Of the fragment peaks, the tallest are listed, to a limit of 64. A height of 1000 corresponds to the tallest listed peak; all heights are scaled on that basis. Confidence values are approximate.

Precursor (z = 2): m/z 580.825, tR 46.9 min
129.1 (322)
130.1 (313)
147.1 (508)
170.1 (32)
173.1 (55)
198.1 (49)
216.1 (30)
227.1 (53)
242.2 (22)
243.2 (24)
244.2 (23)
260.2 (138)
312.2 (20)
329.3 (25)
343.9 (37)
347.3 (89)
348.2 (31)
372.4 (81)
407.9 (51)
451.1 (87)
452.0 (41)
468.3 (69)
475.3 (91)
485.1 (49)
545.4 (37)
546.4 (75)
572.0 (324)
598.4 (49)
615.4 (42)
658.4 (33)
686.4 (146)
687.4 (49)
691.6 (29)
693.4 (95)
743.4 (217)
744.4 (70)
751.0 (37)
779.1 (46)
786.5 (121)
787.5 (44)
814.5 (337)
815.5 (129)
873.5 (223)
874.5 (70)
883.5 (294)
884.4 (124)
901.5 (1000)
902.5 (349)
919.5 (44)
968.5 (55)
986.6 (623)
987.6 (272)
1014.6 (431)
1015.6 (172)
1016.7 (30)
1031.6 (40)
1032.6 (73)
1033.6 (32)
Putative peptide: [Gln->pyro-Glu]-QLSRFAGASIK [0.99]
Elemental formula: C52H85N15O15
Backbone bonds with an ion: 8 of 10
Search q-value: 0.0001
From protein: Insulin-like growth factor 2 mRNA-binding protein 3 (IGF2BP3, O00425)
Precursor neutral mass: 1159.635 Da
Labelled peaks: 147.1 [y1 +K]; 260.2 [y2 +I]; 347.3 [y3 +S]; 475.3 [y5 +GA]; 546.4 [y6 +A]; 693.4 [y7 +F]; 312.2 [b3 +[Gln->pyro-Glu]-QLS]; 468.3 [b4 +R]; 615.4 [b5 +F]; 686.4 [b6 +A]; 743.4 [b7 +G]; 372.4 [b7++]; 814.5 [b8 +A]; 901.5 [b9 +S]; 1014.6 [b10 +I]; 129.1 [y1-H2O]; 242.2 [y2-H2O]; 243.2 [y2-NH3]; 329.3 [y3-H2O]; 919.5 [y9-NH3]; 1031.6 [y10-H2O]; 1032.6 [y10-NH3]; 598.4 [b5-NH3]; 883.5 [b9-H2O]; 658.4 [a6]; 786.5 [a8]; 873.5 [a9]; 572.0 [parent-H2O++]; 687.4 [b6 iso1]; 744.4 [b7 iso1]; 815.5 [b8 iso1]; 902.5 [b9 iso1]; 1015.6 [b10 iso1]; 1033.6 [y10-NH3 iso1]

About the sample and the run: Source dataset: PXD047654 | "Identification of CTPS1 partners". The origin of the sample is Homo sapiens. Experimental condition: strain: HEK293T; material: cells; extract: GFP-Trap immunoprecipitate, on-bead tryptic digest. The sample was digested using trypsin. Measured on Orbitrap Fusion (HCD). Fragment tolerance: 0.5 m/z.